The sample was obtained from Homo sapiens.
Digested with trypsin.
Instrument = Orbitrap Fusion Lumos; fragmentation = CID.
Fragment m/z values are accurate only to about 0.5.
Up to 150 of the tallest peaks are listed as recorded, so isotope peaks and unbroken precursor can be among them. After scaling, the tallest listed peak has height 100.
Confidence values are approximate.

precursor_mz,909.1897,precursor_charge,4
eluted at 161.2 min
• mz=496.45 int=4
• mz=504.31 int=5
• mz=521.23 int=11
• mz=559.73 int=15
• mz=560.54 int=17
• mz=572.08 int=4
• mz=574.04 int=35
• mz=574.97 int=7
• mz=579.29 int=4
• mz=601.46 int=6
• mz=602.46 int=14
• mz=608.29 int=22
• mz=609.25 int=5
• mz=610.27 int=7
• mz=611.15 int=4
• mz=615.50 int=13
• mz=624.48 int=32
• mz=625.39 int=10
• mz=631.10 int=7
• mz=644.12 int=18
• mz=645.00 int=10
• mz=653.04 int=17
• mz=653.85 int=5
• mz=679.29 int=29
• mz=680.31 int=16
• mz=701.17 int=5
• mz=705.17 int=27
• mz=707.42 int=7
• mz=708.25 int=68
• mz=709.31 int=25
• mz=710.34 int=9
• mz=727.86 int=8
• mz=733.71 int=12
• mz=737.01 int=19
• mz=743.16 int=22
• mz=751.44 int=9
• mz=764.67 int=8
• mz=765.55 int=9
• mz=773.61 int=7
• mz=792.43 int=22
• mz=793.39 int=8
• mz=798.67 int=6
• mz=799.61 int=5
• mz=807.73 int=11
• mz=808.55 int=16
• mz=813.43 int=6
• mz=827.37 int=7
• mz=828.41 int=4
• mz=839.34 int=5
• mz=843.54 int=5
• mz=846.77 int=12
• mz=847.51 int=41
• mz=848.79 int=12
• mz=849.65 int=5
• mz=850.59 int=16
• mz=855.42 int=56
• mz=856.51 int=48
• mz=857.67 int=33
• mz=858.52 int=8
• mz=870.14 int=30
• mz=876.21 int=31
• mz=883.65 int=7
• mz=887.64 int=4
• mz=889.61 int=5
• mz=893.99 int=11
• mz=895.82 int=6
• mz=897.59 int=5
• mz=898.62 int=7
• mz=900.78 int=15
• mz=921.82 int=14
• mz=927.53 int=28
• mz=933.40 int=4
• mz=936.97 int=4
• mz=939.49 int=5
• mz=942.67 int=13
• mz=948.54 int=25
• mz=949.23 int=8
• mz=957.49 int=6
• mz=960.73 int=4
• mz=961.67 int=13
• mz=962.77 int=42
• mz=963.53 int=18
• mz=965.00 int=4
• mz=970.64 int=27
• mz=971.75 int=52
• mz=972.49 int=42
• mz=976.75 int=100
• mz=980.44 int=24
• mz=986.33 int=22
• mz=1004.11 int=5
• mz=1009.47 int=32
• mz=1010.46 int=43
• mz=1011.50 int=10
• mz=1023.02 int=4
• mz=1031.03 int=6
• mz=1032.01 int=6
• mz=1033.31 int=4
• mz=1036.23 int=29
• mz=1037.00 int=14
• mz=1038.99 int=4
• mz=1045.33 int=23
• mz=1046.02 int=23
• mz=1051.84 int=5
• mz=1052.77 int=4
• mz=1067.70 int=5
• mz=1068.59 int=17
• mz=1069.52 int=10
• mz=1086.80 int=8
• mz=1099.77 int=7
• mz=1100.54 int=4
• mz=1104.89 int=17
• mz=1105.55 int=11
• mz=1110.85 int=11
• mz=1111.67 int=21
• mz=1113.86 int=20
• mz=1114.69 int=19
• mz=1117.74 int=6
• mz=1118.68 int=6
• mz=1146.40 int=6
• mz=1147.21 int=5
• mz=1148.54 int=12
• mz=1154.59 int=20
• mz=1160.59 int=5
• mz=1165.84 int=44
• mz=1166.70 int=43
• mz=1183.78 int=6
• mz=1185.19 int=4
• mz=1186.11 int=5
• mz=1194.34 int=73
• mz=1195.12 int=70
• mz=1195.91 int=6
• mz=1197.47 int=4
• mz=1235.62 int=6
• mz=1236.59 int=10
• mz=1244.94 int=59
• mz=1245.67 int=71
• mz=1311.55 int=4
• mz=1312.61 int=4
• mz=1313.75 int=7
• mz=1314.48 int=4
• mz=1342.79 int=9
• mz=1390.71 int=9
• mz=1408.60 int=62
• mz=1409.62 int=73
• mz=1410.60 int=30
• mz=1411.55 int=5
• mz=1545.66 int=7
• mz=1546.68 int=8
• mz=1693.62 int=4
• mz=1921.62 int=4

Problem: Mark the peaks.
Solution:
521.23: y5
608.29: y6
679.29: y7
792.43: y8
1068.59: y10
1197.47: y11
1311.55: y12
1408.60: y13
1545.66: y14
846.77: y15^2+
1010.46: y18^2+
1067.70: y19^2+
1165.84: y21^2+
1194.34: y22^2+
1244.94: y23^2+
876.21: y24^3+
579.29: b3
708.25: b4
855.42: b5
1009.47: b7
1146.40: b8
574.04: b8^2+
624.48: b9^2+
653.04: b10^2+
971.75: b16^2+
1045.33: b17^2+
1113.86: b18^2+
1086.80: b28^3+
609.25: y6 isotope
680.31: y7 isotope
709.31: b4 isotope
793.39: y8 isotope
1069.52: y10 isotope
1147.21: b8 isotope
1312.61: y12 isotope

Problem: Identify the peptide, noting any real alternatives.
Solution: [TMT6plex]-MMSEFPGHTGPVNVVEFHPNEYLLASGSSDR (99%)

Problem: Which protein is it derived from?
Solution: Katanin p80 WD40 repeat-containing subunit B1 (KATNB1, Q9BVA0), residues 181 to 211.

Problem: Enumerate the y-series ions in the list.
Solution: y5, y6, y7, y8, y10, y11, y12, y13, y14, y15, y18, y19, y21, y22, y23 and y24.

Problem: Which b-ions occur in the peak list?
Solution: b3, b4, b5, b7, b8, b9, b10, b16, b17, b18 and b28.